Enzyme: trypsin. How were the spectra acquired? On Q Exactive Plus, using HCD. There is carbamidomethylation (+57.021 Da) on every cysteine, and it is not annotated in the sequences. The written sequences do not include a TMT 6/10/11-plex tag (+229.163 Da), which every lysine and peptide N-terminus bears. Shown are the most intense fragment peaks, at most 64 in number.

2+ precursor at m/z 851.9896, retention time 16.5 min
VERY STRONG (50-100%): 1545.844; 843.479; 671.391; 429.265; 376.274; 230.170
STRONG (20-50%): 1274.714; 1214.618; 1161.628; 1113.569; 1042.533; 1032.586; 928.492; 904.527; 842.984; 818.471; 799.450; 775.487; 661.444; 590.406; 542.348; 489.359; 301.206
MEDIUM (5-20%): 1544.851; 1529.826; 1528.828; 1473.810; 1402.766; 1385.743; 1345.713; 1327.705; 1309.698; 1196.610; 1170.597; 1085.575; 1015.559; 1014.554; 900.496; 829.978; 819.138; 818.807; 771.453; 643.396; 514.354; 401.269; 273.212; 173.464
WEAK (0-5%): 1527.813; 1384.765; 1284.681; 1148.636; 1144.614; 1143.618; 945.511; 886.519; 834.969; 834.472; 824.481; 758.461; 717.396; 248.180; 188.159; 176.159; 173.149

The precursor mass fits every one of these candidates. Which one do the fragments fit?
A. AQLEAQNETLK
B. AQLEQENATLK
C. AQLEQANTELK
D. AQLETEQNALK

B, which is AQLEQENATLK.

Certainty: confident
Annotation:
843.479 precursor-17^2+
230.170 intact tag
376.274 y1
429.265 b2
671.391 b4
842.984 precursor-18^2+
1032.586 y7
1161.628 y8
928.492 b6
301.206 b1
775.487 y5
542.348 b3
590.406 y3
1042.533 b7
489.359 y2
799.450 b5
1214.618 b9
1113.569 b8
904.527 y6
1274.714 y9
661.444 y4
1402.766 y10
1327.705 b10
273.212 a1
514.354 a3
1015.559 y7-17
1309.698 b10-18
643.396 a4
1196.610 b9-18
900.496 a6
401.269 a2
771.453 a5
1385.743 y10-17
1085.575 a8
758.461 y5-17
1144.614 y8-18 13C
1143.618 y8-18
886.519 y6-18
1384.765 y10-18